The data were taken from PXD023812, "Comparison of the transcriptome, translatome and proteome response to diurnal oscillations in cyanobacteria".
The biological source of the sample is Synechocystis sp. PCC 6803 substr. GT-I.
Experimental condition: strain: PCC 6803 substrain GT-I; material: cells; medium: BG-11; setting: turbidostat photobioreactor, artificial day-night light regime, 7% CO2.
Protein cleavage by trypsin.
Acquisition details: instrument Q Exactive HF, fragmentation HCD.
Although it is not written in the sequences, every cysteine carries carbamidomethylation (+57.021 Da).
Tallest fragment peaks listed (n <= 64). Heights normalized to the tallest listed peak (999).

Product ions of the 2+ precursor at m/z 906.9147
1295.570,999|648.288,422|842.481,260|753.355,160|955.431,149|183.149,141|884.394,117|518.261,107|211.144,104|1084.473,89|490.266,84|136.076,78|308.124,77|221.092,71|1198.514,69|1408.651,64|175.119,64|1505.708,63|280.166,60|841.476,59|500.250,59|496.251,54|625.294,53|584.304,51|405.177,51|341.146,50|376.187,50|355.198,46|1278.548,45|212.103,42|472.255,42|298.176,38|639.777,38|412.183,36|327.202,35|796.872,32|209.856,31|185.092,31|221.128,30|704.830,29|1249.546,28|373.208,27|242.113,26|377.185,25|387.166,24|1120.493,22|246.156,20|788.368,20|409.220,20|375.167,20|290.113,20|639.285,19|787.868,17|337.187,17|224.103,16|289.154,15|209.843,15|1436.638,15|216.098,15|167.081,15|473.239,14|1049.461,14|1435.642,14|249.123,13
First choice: YGSPLPNEAMQESYAR
Confidence in the match: 0.99
Matched intensity: 83%; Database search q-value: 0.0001; Observed mass: 1811.815 Da
Ions assigned:
  136.076 imm. Y
  167.081 internal-SP-H2O
  175.119 y1
  183.149 internal-PL-CO
  185.092 internal-SP
  211.144 internal-PL
  212.103 internal-PN
  221.092 b2
  224.103 internal-GSP-H2O
  242.113 internal-GSP
  246.156 y2
  280.166 internal-SPL-H2O
  290.113 b3-H2O
  298.176 internal-SPL
  308.124 b3
  341.146 internal-PNE
  355.198 internal-GSPL
  377.185 a4
  387.166 b4-H2O
  405.177 b4
  409.220 y3
  412.183 internal-PNEA
  490.266 a5
  496.251 y4
  500.250 b5-H2O
  518.261 b5
  625.294 y5
  639.285 y11-H2O²⁺
  639.777 y11-NH3²⁺
  648.288 y11²⁺
  704.830 y12²⁺
  753.355 y6
  787.868 y14-H2O²⁺
  788.368 y14-H2O²⁺ iso1
  796.872 y14²⁺
  884.394 y7
  955.431 y8
  1084.473 y9
  1198.514 y10
  1278.548 y11-NH3
  1295.570 y11
  1408.651 y12
  1505.708 y13